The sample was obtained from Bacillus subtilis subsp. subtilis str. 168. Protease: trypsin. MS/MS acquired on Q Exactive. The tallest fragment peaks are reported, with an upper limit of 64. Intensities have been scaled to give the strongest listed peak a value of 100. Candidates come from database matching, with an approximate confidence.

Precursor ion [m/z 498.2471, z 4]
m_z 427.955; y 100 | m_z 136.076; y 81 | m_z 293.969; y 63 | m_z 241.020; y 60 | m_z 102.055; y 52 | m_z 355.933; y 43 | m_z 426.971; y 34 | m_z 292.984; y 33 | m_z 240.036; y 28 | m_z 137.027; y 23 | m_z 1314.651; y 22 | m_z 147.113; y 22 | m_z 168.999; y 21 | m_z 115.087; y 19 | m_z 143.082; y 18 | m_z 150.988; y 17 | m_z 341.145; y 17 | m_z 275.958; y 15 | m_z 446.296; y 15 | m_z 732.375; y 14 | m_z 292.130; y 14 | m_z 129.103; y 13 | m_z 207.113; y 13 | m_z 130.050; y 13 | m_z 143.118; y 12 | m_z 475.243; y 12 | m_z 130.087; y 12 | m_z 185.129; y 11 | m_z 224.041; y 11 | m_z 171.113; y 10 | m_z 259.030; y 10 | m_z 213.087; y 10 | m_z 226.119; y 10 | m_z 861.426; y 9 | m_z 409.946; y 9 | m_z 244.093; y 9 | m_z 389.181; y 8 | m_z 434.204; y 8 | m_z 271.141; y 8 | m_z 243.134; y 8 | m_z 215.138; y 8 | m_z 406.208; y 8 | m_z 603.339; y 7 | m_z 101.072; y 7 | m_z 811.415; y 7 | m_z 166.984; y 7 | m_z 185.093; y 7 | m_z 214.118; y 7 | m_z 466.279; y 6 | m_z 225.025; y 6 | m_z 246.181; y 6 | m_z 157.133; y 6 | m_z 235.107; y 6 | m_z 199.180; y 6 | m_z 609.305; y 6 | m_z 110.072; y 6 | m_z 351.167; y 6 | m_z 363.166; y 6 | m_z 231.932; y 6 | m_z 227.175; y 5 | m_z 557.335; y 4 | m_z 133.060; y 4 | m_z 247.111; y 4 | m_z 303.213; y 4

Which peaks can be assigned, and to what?
* 147.113 = y1
* 303.213 = y2
* 466.279 = y3
* 603.339 = y4
* 732.375 = y5
* 861.426 = y6
* 609.305 = y9++
* 1314.651 = y10
* 143.082 = b2
* 214.118 = b3
* 434.204 = b5
* 129.103 = y1-H2O
* 130.087 = y1-NH3
* 115.087 = a2
* 406.208 = a5
* 292.130 = int. AYG
* 341.145 = int. PDQ
* 363.166 = int. AAYG
* 101.072 = imm Q
* 102.055 = imm E
* 110.072 = imm H
* 136.076 = imm Y

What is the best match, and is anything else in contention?
AAAYGIEPDQLEEHYRK (almost certain)

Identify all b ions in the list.
b2, b3 and b5.